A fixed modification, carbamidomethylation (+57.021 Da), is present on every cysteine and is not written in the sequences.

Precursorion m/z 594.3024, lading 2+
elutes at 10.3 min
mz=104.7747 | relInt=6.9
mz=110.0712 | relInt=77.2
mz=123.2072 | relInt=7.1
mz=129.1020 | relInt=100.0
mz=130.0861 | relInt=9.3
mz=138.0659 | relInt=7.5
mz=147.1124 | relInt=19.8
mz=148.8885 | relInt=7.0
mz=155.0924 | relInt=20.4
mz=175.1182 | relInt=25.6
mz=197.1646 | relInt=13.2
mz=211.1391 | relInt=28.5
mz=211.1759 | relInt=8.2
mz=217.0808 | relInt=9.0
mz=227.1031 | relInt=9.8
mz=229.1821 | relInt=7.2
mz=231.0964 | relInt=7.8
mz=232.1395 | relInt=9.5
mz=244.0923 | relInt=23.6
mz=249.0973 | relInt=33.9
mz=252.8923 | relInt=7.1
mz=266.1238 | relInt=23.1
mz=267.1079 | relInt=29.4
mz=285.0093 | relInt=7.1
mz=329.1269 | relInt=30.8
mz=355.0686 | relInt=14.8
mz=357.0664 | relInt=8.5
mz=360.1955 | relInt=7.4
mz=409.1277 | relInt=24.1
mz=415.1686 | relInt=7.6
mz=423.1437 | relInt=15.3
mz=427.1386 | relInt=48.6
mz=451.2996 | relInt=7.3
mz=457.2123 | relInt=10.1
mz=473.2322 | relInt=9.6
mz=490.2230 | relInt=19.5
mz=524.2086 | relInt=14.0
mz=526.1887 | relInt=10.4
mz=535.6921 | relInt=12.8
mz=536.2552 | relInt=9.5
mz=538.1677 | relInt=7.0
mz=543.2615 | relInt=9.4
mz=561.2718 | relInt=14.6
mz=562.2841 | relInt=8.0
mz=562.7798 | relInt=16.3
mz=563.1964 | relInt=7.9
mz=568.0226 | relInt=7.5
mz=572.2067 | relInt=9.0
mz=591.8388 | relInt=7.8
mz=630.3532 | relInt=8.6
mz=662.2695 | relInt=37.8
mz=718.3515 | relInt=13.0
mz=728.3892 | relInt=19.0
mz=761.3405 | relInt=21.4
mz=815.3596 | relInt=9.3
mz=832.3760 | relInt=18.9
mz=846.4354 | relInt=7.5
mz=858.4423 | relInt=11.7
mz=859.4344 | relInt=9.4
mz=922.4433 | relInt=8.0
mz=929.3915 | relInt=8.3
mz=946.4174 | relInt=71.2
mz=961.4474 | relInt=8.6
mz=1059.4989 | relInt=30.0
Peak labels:
mz,ion
175.1182,y1
232.1395,y2
490.2230,y4
662.2695,y6
761.3405,y7
832.3760,y8
929.3915,y9-NH3
946.4174,y9
1059.4989,y10
Matches:
  KINAVGDEEGR: confident, 99%
Monoisotopic mass: 1186.5942 Da
Precursor error: -3.3 ppm
Matched intensity: 22%
Bond coverage: 8 of 10
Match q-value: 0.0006
Measured neutral mass: 1186.590 Da

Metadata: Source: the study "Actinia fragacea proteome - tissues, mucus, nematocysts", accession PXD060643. Source organism: Actinia fragacea. Recorded for this sample: material: nematocysts; extract: SDT buffer protein extract, trypsin digest. The proteins had been digested by trypsin. Tandem mass spectra were obtained on Q Exactive HF.